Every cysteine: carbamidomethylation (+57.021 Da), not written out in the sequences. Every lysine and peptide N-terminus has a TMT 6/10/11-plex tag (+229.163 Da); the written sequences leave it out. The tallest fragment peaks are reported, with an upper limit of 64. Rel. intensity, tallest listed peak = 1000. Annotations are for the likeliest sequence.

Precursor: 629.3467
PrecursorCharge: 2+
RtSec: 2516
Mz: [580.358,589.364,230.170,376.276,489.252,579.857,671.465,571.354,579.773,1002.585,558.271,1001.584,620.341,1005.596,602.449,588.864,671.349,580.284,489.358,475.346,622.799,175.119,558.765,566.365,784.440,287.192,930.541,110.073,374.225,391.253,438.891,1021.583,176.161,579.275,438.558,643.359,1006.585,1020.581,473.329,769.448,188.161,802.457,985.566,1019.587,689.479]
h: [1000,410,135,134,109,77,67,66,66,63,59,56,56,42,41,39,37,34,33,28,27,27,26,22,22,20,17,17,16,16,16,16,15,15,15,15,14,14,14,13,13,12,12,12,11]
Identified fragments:
* 376.276 = y1 +K
* 489.358 = y2 +I
* 602.449 = y3 +L
* 769.448 = y4 +S[+79.9663]
* 287.192 = b1 +G
* 374.225 = b2 +S
* 489.252 = b3 +D
* 671.465 = y4-H3PO4
* 558.271 = b4-H3PO4
* 784.440 = b6-H3PO4
* 580.358 = prec-H3PO4++
* 620.341 = prec-H2O++
* 230.170 = intact tag
Top hit: GSDS[+79.9663]LIK
Certainty: 0.85
Competing matches: GSDS[+79.9663]IIK (0.15)
The I/L forms fit the peaks equally well.
Residues the ladder does not order: none

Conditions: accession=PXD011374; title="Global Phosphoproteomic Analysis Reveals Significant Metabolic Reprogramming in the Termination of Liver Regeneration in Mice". Origin (species): Mus musculus. The enzyme used for digestion was trypsin. Spectra from Q Exactive Plus, fragmentation method HCD.